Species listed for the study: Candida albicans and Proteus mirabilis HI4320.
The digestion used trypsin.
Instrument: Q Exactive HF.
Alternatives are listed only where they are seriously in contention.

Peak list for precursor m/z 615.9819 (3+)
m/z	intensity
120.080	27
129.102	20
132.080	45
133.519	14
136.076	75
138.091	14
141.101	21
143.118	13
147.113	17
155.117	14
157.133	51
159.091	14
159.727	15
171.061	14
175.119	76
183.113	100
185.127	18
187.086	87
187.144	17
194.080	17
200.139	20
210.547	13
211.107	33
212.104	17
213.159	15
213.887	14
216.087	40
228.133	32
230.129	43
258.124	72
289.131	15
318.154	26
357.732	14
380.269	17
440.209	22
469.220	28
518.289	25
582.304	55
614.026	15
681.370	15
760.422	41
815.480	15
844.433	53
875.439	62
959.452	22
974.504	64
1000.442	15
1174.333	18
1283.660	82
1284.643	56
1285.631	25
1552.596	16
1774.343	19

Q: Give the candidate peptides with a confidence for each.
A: LNPTHPNIDYVLYMR (99%)

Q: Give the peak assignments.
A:
136.076	immonium Y
175.119	y1
200.139	a2
211.107	b2-NH3
228.133	b2
289.131	y2-NH3
440.209	internal PNID
469.220	y3
582.304	y4
681.370	y5
844.433	y6
959.452	y7